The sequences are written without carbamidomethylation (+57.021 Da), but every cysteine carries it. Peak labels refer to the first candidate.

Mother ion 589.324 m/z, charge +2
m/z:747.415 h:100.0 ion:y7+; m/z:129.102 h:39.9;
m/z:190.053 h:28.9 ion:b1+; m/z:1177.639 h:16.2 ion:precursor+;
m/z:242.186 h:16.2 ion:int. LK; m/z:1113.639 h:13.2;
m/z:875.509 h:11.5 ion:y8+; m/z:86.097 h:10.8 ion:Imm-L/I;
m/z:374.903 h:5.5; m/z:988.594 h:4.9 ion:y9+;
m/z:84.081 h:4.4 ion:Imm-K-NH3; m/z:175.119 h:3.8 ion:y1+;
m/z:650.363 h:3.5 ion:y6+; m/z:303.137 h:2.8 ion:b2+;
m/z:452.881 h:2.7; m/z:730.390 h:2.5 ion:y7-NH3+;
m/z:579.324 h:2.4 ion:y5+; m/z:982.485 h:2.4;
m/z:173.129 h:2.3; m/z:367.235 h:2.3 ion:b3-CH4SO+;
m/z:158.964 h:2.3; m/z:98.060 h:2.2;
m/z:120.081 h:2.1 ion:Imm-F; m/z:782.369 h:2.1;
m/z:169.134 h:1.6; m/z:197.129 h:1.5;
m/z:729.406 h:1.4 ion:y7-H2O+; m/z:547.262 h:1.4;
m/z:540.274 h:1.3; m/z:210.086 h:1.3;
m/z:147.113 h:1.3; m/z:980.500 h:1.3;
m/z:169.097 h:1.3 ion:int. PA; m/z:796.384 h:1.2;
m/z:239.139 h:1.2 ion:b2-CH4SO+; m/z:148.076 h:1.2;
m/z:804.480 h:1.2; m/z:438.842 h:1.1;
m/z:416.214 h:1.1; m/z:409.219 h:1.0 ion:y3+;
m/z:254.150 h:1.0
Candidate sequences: {"[+42.0106]-M[+15.9949]LKPAGISFR": "firm"}
Intensity explained: 71%; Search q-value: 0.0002; Protein's organism: Candidatus Nitrosocaldus; Observed mass: 1176.633 Da

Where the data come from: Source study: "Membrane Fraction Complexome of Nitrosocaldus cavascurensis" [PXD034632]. The sample under study is from Candidatus Nitrosocaldus cavascurensis. Sample conditions: material: cell membrane fraction; medium: freshwater medium with 1 mM ammonium chloride and 1 mM pyruvate; setting: bioreactor batch culture at 68 °C, pH 7.0; extract: n-dodecyl-beta-D-maltoside solubilized membrane proteins, blue-native PAGE gel bands. Peptides were produced with trypsin as the protease. The data come from Q Exactive HF. Multiply charged fragments may be listed at their singly charged m/z, since the data were charge-deconvoluted.